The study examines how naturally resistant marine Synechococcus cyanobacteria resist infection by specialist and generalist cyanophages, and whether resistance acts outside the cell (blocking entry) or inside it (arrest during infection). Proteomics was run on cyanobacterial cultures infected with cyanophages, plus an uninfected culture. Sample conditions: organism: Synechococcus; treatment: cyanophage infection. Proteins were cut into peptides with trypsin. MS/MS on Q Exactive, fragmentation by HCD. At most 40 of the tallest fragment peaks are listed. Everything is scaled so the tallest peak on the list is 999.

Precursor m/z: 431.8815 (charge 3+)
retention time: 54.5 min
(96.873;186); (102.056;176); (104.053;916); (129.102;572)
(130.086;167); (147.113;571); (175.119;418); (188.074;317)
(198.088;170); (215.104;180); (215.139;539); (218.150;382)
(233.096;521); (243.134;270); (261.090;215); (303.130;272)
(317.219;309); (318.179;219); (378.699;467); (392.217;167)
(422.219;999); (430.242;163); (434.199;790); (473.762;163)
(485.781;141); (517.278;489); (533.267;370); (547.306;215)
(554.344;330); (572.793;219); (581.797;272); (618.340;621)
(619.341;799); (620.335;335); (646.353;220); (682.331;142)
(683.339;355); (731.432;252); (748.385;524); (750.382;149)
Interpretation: MESSGAIAM[Oxidation]RPK
ID confidence: high
Modified residues: oxidation on M9
Elemental formula: C52H92N16O18S2
Monoisotopic mass: 1292.6217 Da
Precursor mass error: +0.8 ppm
Share of listed intensity explained: 40%
Cleavages seen: 7 of 11
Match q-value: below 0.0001
Annotated peaks:
immonium E	102.06
immonium M	104.05
y(1)-H2O	129.10
y(1)-NH3	130.09
y(1)	147.11
a(2)	233.10
b(2)	261.09
internal SSGA	303.13
y(8)^2+	430.24
y(9)^2+	473.76
y(10)^2+	517.28
y(4)	547.31
y(5)-CH4SO	554.34
y(11)-H2O^2+	572.79
y(11)^2+	581.80
y(5)	618.34